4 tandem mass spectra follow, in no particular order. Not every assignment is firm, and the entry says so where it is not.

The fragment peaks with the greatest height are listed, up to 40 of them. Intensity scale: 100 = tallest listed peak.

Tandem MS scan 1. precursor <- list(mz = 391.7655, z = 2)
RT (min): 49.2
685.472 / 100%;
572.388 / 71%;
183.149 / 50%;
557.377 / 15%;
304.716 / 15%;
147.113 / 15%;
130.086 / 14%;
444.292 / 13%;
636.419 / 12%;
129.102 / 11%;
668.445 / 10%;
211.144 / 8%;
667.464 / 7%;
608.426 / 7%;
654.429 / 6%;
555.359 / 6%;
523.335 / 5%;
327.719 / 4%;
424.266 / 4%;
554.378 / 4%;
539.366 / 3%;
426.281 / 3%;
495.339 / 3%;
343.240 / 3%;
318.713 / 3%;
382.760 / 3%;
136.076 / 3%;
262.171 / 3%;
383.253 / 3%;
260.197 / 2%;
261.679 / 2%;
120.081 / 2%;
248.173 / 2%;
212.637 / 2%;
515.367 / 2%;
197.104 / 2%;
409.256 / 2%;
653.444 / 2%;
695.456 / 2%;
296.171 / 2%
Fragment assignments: 685.472 y6, 572.388 y5, 183.149 a2, 147.113 y1, 130.086 y1-NH3, 636.419 b6, 129.102 y1-H2O, 668.445 y6-NH3, 211.144 b2, 608.426 a6, 555.359 y5-NH3, 523.335 b5, 424.266 b4, 426.281 internal-LGRV, 495.339 a5, 343.240 y6++, 318.713 b6++, 382.760 parent-H2O++, 262.171 b5++, 383.253 parent-NH3++, 260.197 y2, 212.637 b4++, 515.367 y4
Possible peptides:
1) PLGRVLK (confidence 0.99)
Calculated mass: 781.5174 Da; Protein: HECT-type E3 ubiquitin transferase (LOC113492745, A0A7E5VD20); Protein positions: 683-689

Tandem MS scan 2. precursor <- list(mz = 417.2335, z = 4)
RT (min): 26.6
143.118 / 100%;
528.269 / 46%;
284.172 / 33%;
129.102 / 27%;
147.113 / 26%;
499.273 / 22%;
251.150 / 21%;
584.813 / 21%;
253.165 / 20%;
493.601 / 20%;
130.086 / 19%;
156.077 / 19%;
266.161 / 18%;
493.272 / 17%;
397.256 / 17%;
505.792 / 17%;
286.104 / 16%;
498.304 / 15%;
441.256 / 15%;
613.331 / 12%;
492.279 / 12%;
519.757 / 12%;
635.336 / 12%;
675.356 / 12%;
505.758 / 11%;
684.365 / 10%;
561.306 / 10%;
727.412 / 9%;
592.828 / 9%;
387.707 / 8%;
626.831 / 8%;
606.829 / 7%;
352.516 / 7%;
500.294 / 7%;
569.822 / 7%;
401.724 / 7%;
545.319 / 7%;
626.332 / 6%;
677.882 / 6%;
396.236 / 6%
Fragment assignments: 143.118 a1, 528.269 b8++, 284.172 y2, 129.102 y1-H2O, 147.113 y1, 499.273 y12+++, 251.150 internal-LH, 584.813 b9++, 130.086 y1-NH3, 266.161 y2-H2O, 397.256 y3, 505.792 y8++, 498.304 y4, 441.256 b3, 613.331 y10++, 519.757 b8-NH3++, 635.336 b10++, 561.306 y9-NH3++, 626.831 b10-H2O++ M+1, 352.516 b8+++, 569.822 y9++, 626.332 b10-H2O++
Possible peptides:
1) [Carbamidomethyl]-LRNSQQRDLTLHK (confidence 0.65)

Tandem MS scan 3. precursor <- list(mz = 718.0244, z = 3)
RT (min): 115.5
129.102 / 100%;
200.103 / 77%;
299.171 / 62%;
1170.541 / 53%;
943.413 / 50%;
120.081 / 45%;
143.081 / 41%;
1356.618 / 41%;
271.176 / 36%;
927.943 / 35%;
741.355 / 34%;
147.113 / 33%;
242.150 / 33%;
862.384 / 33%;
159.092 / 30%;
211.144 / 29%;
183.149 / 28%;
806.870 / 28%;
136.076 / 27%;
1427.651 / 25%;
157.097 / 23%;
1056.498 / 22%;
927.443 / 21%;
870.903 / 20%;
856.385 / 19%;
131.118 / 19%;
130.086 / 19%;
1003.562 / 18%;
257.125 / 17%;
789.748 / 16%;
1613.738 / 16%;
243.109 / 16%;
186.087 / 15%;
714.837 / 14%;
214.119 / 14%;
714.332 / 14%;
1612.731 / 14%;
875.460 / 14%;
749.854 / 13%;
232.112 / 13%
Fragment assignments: 129.102 y1-H2O, 200.103 b2, 299.171 b3, 1170.541 y9, 943.413 y7, 120.081 imm. F, 143.081 b1, 1356.618 y10, 271.176 a3, 927.943 y15++ M+1, 741.355 y5, 147.113 y1, 242.150 internal-LQ, 862.384 y14-NH3++, 159.092 imm. W, 806.870 y13++, 1427.651 y11, 157.097 internal-GV, 1056.498 y8, 927.443 y15++, 870.903 y14++, 856.385 y6, 130.086 y1-NH3, 257.125 internal-NAA, 1613.738 y13 M+1, 243.109 internal-QN, 186.087 internal-NA, 714.837 y11++ M+1, 714.332 y11++, 1612.731 y13, 749.854 y12++
Possible peptides:
1) [Carbamyl]-VGVLQNAAWNLSDMC[Carbamidomethyl]RFK (confidence 0.85)
Calculated mass: 2151.0354 Da; Protein: HECT-type E3 ubiquitin transferase (LOC113492745, A0A7E5VD20); Protein positions: 551-568

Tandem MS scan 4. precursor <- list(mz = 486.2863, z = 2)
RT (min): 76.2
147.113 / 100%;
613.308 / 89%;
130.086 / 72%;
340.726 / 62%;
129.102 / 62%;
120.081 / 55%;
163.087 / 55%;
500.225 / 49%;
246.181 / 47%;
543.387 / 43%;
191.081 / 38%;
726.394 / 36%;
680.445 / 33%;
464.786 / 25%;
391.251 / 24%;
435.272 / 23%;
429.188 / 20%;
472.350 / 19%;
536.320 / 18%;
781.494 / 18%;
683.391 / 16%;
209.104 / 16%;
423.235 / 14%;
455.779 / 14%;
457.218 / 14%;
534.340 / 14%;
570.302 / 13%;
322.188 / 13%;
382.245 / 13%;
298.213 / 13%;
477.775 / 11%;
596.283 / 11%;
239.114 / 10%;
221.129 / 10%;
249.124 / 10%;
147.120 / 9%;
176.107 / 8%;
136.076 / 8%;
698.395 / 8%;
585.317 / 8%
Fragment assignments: 147.113 y1, 613.308 b5, 130.086 y1-NH3, 340.726 y6++, 129.102 y1-H2O, 120.081 imm. F, 163.087 a1, 500.225 b4, 246.181 y2, 543.387 y5, 191.081 b1, 726.394 b6, 680.445 y6, 391.251 y7++, 435.272 internal-HALI, 429.188 b3, 472.350 y4, 781.494 y7, 209.104 internal-HA, 423.235 internal-THAL, 322.188 internal-HAL, 382.245 y7-H2O++, 298.213 internal-ALI, 477.775 parent-NH3++, 239.114 internal-TH, 698.395 a6, 585.317 a5
Possible peptides:
1) [Carbamyl]-FTHALIVK (confidence 0.90)
Calculated mass: 970.5600 Da; Protein: HECT-type E3 ubiquitin transferase (LOC113492745, A0A7E5VD20); Protein positions: 1325-1332

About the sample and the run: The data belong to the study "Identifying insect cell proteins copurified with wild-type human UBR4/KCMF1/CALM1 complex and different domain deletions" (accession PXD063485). Derived from Trichoplusia ni. Complexes overexpressed in High Five cells, purified by HisTrap and size-exclusion chromatography; in-solution urea denaturation, DTT/IAA, digestion with trypsin, LysC or AspN (semi-specific N-terminal search); Orbitrap Exploris 480. The sample: strain: High Five cells; material: purified recombinant human UBR4/KCMF1/CALM1 complex with copurified insect proteins; extract: HisTrap affinity and size-exclusion purification. Digestion protease: trypsin. Tandem mass spectra were obtained on Orbitrap Exploris 480 by means of HCD fragmentation.